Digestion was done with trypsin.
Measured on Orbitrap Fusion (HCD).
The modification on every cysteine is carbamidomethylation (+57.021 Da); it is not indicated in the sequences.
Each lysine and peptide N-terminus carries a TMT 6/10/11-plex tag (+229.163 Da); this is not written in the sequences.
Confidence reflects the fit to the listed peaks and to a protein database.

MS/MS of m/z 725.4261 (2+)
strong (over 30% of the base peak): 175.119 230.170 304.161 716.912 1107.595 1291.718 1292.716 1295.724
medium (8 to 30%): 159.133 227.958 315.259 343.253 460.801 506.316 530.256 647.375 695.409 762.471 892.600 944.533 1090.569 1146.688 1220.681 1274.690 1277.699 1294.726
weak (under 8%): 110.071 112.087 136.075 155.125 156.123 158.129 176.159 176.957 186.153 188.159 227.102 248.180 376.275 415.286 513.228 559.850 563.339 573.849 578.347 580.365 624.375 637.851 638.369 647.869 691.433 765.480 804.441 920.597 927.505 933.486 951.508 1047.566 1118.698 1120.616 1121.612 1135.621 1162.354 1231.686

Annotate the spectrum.
imm. R-NH3 (112.09), imm. Y (136.08), y1 (175.12), whole tag (230.17), y2 (304.16), a1 (315.26), b1 (343.25), b4 2+ (460.80), b2 (506.32), y4-NH3 (513.23), y4 (530.26), b3 (563.34), b6 2+ (573.85), internal-YGK (578.35), b7 2+ (638.37), precursor-NH3 2+ (716.91), a4 (892.60), b4 (920.60), y6-NH3 (927.51), y6 (944.53), y7-NH3 (1090.57), y7 (1107.60), a6 (1118.70), b6 (1146.69)

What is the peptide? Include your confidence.
IYGKPEER
Assignment confidence: 99%

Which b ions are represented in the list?
b1, b2, b3, b4, b6 and b7.

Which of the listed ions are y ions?
y1, y2, y4, y6 and y7.

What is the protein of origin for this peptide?
Vitellogenin-2 (Yp2, P02844), residues 288 to 295 (not unique: other genes encoding it, 1).

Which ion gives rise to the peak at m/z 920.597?
The peak at m/z 920.597 is assigned to b4, which represents the first 4 residues (IYGK), charge 1+.